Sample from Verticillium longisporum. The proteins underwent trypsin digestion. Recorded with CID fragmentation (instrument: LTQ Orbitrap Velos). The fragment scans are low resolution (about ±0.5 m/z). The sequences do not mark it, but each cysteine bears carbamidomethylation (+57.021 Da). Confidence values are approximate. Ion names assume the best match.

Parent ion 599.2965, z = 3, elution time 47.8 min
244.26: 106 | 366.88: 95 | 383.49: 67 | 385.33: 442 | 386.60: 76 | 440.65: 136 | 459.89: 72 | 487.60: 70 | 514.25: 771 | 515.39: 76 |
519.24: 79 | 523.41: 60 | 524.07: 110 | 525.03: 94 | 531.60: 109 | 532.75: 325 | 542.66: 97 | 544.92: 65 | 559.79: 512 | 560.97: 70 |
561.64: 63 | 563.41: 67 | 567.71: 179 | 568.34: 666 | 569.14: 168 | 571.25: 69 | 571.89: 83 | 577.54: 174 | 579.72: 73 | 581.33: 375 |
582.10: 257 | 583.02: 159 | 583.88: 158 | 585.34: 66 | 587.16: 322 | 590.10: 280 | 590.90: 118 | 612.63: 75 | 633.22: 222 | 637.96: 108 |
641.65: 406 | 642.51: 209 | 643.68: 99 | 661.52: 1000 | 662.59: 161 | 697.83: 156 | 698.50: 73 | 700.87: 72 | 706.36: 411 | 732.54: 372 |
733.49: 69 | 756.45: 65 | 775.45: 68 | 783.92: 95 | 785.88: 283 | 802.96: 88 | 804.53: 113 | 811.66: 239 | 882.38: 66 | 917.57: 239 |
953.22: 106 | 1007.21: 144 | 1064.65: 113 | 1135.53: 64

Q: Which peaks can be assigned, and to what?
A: 385.33 y3; 514.25 y4; 661.52 y5; 732.54 y6; 440.65 y7++; 783.92 y13++; 917.57 b8; 1064.65 b9; 532.75 b9++; 1135.53 b10; 568.34 b10++; 641.65 b11++; 706.36 b12++; 811.66 b14++; 524.07 b9-H2O++; 515.39 y4 isotope; 662.59 y5 isotope; 733.49 y6 isotope

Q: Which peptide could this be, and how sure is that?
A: KTNSNWDAFAFEPIR
Conf.: 99%
Alternative assignments: n/a

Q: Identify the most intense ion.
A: That peak, m/z 661.52, is y5: the last 5 residues (FEPIR), charge 1+.